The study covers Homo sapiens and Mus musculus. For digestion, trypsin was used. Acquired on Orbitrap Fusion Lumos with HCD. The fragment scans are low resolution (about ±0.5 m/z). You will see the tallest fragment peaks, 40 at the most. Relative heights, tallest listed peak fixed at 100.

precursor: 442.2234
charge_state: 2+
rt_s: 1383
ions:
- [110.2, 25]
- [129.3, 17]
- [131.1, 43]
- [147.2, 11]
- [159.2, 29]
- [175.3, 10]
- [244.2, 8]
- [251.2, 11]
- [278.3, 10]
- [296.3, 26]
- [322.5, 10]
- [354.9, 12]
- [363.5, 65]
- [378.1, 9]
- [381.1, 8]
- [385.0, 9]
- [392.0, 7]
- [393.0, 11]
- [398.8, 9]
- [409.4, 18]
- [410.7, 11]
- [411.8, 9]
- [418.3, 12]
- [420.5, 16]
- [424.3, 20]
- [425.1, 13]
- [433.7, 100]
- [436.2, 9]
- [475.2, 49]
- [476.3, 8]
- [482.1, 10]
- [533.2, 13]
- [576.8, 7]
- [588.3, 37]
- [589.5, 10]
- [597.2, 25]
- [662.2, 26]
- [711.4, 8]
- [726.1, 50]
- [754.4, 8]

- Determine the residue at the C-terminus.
  The residue is arginine (R).

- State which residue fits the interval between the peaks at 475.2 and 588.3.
  Spacing 113.1 -> leucine or isoleucine (L/I), residue mass 113.1.

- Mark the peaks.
  y1 at 175.3, y4 at 418.3, y5 at 475.2, y6 at 588.3, y7++ at 363.5, y8++ at 398.8, b2 at 159.2, b3 at 296.3, b4 at 409.4, b3-H2O at 278.3, a2 at 131.1, a4 at 381.1, prec-H2O++ at 433.7, H immonium at 110.2, y5 iso1 at 476.3

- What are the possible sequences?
  SAHLGGEGR
P(correct): 99%

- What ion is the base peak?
  m/z 433.7 is assigned as prec-H2O++, that is, the whole peptide after loss of water.

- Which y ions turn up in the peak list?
  y1, y4, y5, y6, y7 and y8.

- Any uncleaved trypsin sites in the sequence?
  Count: 0.

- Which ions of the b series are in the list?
  b2, b3 and b4.